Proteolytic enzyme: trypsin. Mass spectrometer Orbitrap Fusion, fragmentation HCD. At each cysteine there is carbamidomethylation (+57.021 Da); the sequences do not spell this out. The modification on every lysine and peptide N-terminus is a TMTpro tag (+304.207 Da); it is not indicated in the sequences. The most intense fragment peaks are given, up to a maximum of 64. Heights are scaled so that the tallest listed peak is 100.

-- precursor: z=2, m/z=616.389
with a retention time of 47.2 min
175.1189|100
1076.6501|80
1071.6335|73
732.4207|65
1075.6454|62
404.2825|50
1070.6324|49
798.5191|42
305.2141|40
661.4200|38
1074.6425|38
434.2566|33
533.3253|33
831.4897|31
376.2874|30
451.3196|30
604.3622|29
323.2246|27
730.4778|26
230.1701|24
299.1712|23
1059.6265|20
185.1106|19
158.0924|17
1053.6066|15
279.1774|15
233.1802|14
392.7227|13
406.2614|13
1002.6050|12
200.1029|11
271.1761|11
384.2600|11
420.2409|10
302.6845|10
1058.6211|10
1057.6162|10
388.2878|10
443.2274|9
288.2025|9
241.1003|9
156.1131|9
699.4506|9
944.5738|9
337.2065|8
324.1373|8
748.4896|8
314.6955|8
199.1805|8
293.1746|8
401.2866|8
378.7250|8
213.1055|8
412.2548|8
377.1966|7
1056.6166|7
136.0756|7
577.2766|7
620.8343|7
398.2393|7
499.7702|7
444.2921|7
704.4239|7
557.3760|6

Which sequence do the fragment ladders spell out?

The precursor sits at m/z 616.389 with charge 2+, so the neutral mass is 1230.763 Da.

y-ion series, C-terminus onward, starting at 19.018 (water plus a proton):
y1 175.1189: +156.1011 = R
y2 288.2025: +113.0836 = L/I
y3 401.2866: +113.0841 = L/I
y(n) 699.4506: +298.1640 = a gap, left open
y(n) 798.5191: +99.0685 = V
Last y ion to whole peptide (MH+): 433.25 = E with the terminal +304.21

The b series is read from the N-terminus and starts from a proton (1.007):
b1 434.2566: +433.2493 = E with the terminal +304.21
b2 533.3253: +99.0687 = V
b3 604.3622: +71.0369 = A
b4 732.4207: +128.0585 = Q
b5 831.4897: +99.0690 = V
b6 944.5738: +113.0841 = L/I
(MH+ - H2O) less the final b ion: 269.19 = a gap that fits L/I + R (order open)

The peptide in the match is EVAQVLIR, at 1230.762 Da by calculation. The steps do not tell L from I, so the letters chosen there are not shown by the ladders.

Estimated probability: 99%
Explained peaks: 175.1189 = y1 | 732.4207 = b4 | 798.5191 = y7 | 305.2141 = cleaved tag | 434.2566 = b1 | 533.3253 = b2 | 831.4897 = b5 | 604.3622 = b3 | 299.1712 = int. VAQ | 158.0924 = y1-NH3 | 406.2614 = a1 | 271.1761 = y2-NH3 | 384.2600 = y3-NH3 | 288.2025 = y2 | 699.4506 = y6 | 944.5738 = b6 | 401.2866 = y3 | 412.2548 = int. AQVL | 398.2393 = int. VAQV | 704.4239 = a4